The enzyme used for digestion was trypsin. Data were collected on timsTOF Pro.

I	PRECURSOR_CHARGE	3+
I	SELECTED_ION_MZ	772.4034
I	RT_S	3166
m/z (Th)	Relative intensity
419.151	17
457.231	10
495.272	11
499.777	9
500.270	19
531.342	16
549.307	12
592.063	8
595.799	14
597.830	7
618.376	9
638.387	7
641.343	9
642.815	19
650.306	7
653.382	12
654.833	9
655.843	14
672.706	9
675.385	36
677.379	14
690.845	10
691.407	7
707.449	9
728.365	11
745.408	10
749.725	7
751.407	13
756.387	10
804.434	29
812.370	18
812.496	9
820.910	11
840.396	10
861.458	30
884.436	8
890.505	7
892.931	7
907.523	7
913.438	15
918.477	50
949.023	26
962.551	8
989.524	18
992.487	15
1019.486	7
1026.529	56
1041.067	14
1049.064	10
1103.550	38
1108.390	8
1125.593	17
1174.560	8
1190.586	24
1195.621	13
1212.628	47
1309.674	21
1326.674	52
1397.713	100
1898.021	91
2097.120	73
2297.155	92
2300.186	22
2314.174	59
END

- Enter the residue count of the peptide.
  Its length is 23 residues.

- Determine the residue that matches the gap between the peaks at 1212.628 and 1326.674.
  It works out to 114.046, which fits asparagine (N) (residue mass 114.043).

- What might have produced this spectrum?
  AM[Oxidation]EAPIRQIVSNAGGEGSVVVSK 99%

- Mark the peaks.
  y5 531.342, y6 618.376, y7 675.385, y8 804.434, y9 861.458, y10 918.477, y11 989.524, y11 2+ 495.272, y12 1103.550, y13 1190.586, y13 2+ 595.799, y19 2+ 949.023, y21 2097.120, y21 2+ 1049.064, b4 419.151, b8 913.438, b8 2+ 457.231, b9 1026.529, b10 1125.593, b11 1212.628, b12 1326.674, b13 1397.713, b15 2+ 756.387, b16 2+ 820.910, b18 2+ 892.931, b11-NH3 1195.621, b11-H2O 2+ 597.830, b12-NH3 1309.674, b12-H2O 2+ 654.833, b13-NH3 2+ 690.845, b17-H2O 2+ 840.396, b18-NH3 2+ 884.436, int PIRQIV 707.449

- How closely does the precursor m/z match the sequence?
  Calculation gives m/z 772.4056, hence an error of -2.9 ppm.

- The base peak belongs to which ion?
  m/z 1397.713 = b13; the first 13 residues (AMEAPIRQIVSNA), charge 1+.